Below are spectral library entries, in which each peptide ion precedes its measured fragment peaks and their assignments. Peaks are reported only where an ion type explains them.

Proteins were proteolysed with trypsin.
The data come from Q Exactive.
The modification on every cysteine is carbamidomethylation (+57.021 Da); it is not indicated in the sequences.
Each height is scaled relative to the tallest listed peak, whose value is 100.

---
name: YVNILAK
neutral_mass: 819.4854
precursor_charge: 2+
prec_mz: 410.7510
mz: [136.076, 235.144, 228.135, 200.140, 218.150, 558.362, 147.113, 129.102, 331.235, 341.220, 214.119, 327.203, 130.087, 657.427, 444.320, 201.123, 227.175, 541.335, 377.181, 263.138, 199.181, 185.128]
intensity: [100, 25, 21, 18, 13, 13, 12, 12, 11, 10, 9, 7, 6, 4, 4, 2, 2, 2, 2, 2, 2, 1]
ann: ["Imm-Y", "a2", "internal NI", "y2-18", "y2", "y5", "y1", "y1-18", "y3", "internal NIL", "internal VN", "internal VNI", "y1-17", "y6", "y4", "y2-17", "internal IL", "y5-17", "b3", "b2", "internal IL-28", "internal LA"]
Confidence: 99%

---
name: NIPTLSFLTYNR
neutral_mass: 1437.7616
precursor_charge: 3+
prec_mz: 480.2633
mz: [200.140, 120.081, 553.275, 181.098, 175.120, 136.076, 171.113, 183.113, 666.359, 452.227, 199.109, 900.464, 1013.540, 272.136, 187.145, 294.181, 228.135, 289.163, 183.149, 813.428, 215.139, 158.093, 197.129, 399.226, 312.192, 207.113, 278.114, 435.204, 173.128, 201.124, 235.107, 211.144, 112.088]
intensity: [100, 92, 75, 35, 33, 32, 26, 25, 25, 24, 22, 19, 16, 14, 13, 13, 12, 12, 9, 9, 9, 8, 7, 6, 5, 4, 4, 4, 4, 3, 3, 3, 3]
ann: ["a2", "Imm-F", "y4", "internal PT-18", "y1", "Imm-Y", "internal PT-28", "internal LS-18", "y5", "y3", "internal PT", "y7", "y8", "y2-17", "internal TL-28", "internal IPT-18", "b2", "y2", "internal IP-28", "y6", "internal TL", "y1-17", "internal TL-18", "internal PTLS", "internal IPT", "internal SF-28", "internal YN", "y3-17", "internal LS-28", "internal LS", "internal SF", "internal IP", "Imm-R-17"]
Confidence: 99%

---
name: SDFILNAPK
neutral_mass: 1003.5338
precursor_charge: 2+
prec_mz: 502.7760
mz: [120.081, 244.167, 542.331, 233.166, 203.067, 315.203, 175.072, 655.415, 261.160, 429.248, 228.135, 147.113, 226.156, 350.137, 129.103, 341.219, 802.483, 299.173, 235.109, 525.306, 130.087, 227.176, 263.103, 169.098, 199.181, 186.088, 141.103, 332.124, 158.093, 374.245]
intensity: [100, 53, 30, 16, 16, 15, 15, 14, 11, 10, 10, 10, 9, 8, 7, 7, 6, 5, 5, 4, 3, 3, 3, 3, 2, 2, 2, 2, 1, 1]
ann: ["Imm-F", "y2", "y5", "internal FI-28", "b2", "y3", "a2", "y6", "internal FI", "y4", "internal LN", "y1", "y2-18", "b3", "y1-18", "internal ILN", "y7", "internal LNA", "internal DF-28", "y5-17", "y1-17", "internal IL", "internal DF", "internal AP", "internal IL-28", "internal NA", "internal AP-28", "b3-18", "internal NA-28", "internal FIL"]
Confidence: 99%

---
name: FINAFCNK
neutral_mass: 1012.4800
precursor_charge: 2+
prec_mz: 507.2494
mz: [120.081, 233.165, 129.103, 421.188, 753.330, 147.113, 261.157, 130.086, 333.156, 186.087, 568.253, 133.043, 158.092, 308.108, 639.292, 404.166]
intensity: [100, 41, 27, 16, 10, 10, 10, 9, 9, 6, 5, 5, 5, 3, 3, 3]
ann: ["Imm-F", "a2", "y1-18", "y3", "b6", "y1", "b2", "y1-17", "internal NAF", "internal NA", "y4", "Imm-C(cam)", "internal NA-28", "internal FC", "y5", "y3-17"]
Confidence: 99%

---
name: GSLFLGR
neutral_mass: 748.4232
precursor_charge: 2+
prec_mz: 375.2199
mz: [492.293, 345.224, 120.081, 233.165, 175.119, 605.379, 232.141, 215.114, 261.160, 158.092, 240.134, 173.128, 328.198, 145.061, 127.051, 475.267, 112.088, 258.145, 201.123, 171.113]
intensity: [100, 47, 33, 25, 22, 21, 16, 14, 9, 9, 9, 9, 8, 6, 4, 3, 3, 2, 2, 2]
ann: ["y4", "y3", "Imm-F", "internal LF-28", "y1", "y5", "y2", "y2-17", "internal LF", "y1-17", "b3-18", "internal SL-28", "y3-17", "b2", "b2-18", "y4-17", "Imm-R-17", "b3", "internal SL", "internal LG"]
Confidence: 99%